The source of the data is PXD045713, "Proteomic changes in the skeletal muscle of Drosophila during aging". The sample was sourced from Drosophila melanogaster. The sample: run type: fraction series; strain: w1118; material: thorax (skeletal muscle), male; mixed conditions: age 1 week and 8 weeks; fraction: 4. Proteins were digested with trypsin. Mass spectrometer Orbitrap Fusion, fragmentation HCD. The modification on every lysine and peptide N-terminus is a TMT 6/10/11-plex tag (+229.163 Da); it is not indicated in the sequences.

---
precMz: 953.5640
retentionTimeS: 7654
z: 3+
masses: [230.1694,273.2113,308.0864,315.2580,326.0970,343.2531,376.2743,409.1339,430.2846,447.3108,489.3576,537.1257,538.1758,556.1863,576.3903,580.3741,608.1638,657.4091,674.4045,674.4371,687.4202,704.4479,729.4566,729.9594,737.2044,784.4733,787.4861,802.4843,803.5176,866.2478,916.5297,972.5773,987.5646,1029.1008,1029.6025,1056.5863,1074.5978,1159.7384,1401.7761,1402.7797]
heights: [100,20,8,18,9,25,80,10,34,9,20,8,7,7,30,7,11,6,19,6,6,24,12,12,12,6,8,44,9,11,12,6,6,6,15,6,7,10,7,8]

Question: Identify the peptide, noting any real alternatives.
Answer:
1. ISPFLEASVIDAQVKPTLDK, probability 98%

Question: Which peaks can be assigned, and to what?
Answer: 230.1694 is whole tag | 315.2580 is a1 | 343.2531 is b1 | 376.2743 is y1 | 430.2846 is b2 | 580.3741 is y6 2+ | 674.4045 is b4 | 687.4202 is y4-H2O | 729.4566 is y9 2+ | 729.9594 is y9 2+ isotope | 784.4733 is y5-H2O | 787.4861 is b5 | 802.4843 is y5 | 916.5297 is b6 | 987.5646 is b7 | 1029.1008 is b15 2+ | 1056.5863 is b8-H2O | 1074.5978 is b8 | 1159.7384 is y6 | 1401.7761 is b11 | 1402.7797 is b11 isotope

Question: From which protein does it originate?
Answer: Serine/threonine-protein phosphatase PP2A 65 kDa regulatory subunit (Pp2A-29B, P36179), residues 549 to 568.